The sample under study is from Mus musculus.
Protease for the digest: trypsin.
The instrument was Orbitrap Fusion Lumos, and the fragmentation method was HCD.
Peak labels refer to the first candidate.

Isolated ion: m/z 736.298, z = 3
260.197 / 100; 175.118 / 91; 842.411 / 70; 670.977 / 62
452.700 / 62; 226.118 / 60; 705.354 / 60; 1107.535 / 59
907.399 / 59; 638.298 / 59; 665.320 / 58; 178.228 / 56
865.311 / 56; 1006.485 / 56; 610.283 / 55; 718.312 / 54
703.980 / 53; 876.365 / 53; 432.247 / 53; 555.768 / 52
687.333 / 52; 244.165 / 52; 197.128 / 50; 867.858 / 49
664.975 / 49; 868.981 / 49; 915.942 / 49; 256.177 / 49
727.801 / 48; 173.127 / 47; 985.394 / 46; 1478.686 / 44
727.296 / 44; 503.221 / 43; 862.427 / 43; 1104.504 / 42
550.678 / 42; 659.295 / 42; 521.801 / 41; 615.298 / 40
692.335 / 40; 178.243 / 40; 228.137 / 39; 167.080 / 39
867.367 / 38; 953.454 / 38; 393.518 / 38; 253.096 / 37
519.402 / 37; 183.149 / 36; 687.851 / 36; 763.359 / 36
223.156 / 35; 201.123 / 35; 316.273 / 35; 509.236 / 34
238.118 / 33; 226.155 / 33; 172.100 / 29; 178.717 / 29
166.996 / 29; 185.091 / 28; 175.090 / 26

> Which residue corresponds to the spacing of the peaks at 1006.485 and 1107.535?
The match is threonine (T): gap 101.050, residue mass 101.048.

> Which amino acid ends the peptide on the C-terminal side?
Lysine (K)

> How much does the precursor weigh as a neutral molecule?
With 1.00728 as the proton mass, (m/z − 1.00728) × 3 = 2205.872 Da.

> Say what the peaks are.
y_2 = 260.197 | y_6 = 705.354 | y_10 = 1107.535 | b_7-98 = 865.311 | y_9 = 1006.485 | y_4 = 432.247 | y_12^2+ = 687.333 | b_15-98^2+ = 867.858 | b_2 = 256.177 | b_8^2+ = 550.678

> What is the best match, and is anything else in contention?
RVS[Phospho]S[Phospho]DEEHTVDSC[Carbamidomethyl]IGDIK, probability 99%

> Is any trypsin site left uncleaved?
missed=1; after R1.

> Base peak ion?
m/z 260.197: y_2, the last 2 residues (IK), charge 1+.